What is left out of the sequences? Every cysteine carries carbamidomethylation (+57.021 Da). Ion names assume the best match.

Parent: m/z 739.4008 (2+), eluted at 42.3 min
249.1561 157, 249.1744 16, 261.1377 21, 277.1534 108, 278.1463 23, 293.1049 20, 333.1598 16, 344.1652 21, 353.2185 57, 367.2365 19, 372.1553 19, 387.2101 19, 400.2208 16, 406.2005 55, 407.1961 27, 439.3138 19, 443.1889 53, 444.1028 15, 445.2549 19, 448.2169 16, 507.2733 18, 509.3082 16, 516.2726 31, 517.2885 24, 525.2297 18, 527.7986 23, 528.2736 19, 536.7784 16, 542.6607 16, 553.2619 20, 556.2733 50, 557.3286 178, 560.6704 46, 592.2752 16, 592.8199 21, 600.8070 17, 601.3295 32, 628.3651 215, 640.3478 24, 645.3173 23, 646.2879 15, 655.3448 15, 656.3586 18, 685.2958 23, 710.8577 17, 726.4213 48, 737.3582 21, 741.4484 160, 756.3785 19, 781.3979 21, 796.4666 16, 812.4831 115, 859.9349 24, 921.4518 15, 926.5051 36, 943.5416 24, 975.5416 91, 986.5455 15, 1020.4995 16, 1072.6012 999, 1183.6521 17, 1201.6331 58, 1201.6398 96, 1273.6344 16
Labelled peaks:
249.1561 → a_2
277.1534 → b_2
353.2185 → internal-AIAP
406.2005 → b_3
527.7986 → y_10-H2O(2+)
557.3286 → y_5
592.8199 → y_11-NH3(2+)
601.3295 → y_11(2+)
628.3651 → y_6
737.3582 → b_6
741.4484 → y_7
812.4831 → y_8
975.5416 → y_9
1072.6012 → y_10
1183.6521 → y_11-H2O
1201.6398 → y_11
Putative IDs: {"YIEPYAIAPLAEK": 0.99}
Chemical formula: C71H108N14O20
Protein: Peptidase, M14 family (CCNA_00313, A0A0H3C5L8)
Neutral mass: 1476.787 Da
Cleavage: one end was not made by the enzyme
Residues the ladder does not order: Y1-I2, P9-K13

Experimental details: In terms of species, the sample is from Caulobacter vibrioides NA1000. Recorded for this sample: strain: NA1000; medium: PYE. enzyme=trypsin. Instrument = timsTOF Pro.